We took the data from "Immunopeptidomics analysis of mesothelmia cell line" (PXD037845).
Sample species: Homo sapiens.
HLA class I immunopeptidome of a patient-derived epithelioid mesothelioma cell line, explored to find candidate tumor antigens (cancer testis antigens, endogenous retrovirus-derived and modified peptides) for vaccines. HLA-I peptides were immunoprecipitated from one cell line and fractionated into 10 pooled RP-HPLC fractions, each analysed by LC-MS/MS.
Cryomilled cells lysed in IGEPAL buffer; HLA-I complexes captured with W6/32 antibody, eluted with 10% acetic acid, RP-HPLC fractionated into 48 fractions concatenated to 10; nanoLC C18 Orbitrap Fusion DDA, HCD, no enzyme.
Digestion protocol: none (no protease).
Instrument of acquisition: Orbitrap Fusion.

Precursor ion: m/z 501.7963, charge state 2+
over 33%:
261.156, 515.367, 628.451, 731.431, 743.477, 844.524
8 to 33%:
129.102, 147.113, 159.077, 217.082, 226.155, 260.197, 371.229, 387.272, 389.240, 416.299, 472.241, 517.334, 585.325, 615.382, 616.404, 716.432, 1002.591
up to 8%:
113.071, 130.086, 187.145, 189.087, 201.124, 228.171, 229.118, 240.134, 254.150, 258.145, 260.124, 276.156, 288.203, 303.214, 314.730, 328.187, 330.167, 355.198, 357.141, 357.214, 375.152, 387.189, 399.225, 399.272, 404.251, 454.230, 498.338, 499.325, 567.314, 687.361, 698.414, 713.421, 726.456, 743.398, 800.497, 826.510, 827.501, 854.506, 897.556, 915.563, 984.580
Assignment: GTIDVKELK (0.99)
Chemical formula: C44H79N11O15
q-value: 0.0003
Protein match: Centrin-2 (CETN2, P41208)
Protein's organism: Homo sapiens
Measured neutral mass: 1001.578 Da
Assignments: 731.431 is y6, 159.077 is b2, 129.102 is y1-18, 616.404 is y5, 472.241 is internal DVKE, 517.334 is y4, 371.229 is y3-18, 1002.591 is p, 147.113 is y1, 260.197 is y2, 389.240 is y3, 130.086 is y1-17, 826.510 is y7-18, 743.398 is b7, 330.167 is internal TID, 254.150 is b3-18, 328.187 is internal IDV, 387.189 is b4, 713.421 is y6-18, 499.325 is y4-18, 357.214 is y6-18^2